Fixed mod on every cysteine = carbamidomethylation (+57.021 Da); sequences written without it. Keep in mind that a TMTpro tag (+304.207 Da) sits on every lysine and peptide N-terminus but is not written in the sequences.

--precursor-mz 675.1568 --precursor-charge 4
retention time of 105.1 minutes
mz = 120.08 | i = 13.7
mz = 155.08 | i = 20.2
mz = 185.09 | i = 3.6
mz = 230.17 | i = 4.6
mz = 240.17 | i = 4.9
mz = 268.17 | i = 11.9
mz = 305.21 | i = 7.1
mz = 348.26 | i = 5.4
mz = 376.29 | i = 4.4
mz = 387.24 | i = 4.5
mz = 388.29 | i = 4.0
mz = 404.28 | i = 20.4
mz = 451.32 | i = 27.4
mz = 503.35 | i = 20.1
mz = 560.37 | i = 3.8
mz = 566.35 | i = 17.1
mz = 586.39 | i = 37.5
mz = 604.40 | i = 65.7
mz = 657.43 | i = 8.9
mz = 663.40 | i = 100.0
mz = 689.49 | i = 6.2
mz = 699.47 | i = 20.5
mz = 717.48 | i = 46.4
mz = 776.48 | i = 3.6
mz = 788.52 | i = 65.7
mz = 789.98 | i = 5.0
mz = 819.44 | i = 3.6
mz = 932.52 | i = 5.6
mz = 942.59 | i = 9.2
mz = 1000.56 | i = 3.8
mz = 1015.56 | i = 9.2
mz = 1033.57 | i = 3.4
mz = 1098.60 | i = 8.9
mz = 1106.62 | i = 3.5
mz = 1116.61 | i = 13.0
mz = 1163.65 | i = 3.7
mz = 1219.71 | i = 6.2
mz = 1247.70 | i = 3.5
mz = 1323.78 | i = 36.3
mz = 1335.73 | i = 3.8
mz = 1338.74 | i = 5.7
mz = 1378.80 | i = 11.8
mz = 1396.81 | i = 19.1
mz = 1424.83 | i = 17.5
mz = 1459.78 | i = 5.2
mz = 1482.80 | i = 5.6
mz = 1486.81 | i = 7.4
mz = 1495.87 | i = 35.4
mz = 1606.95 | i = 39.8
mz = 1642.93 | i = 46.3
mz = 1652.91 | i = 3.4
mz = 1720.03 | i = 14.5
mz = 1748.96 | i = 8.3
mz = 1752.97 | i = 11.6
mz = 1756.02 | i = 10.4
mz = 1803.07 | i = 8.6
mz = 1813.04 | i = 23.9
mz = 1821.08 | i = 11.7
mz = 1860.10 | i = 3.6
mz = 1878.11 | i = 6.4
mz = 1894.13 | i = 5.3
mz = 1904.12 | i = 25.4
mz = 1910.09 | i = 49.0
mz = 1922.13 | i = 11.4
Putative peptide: no peptide assigned
Neutral mass: 2696.598 Da

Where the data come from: Species of origin: Rattus norvegicus. The sample: material: hippocampus; time: aged (70 weeks old at start); tmt mix: ethanol gavage and water gavage rats; fraction: 2. Enzyme used for proteolysis: trypsin. The experiment used Q Exactive HF as its mass spectrometer.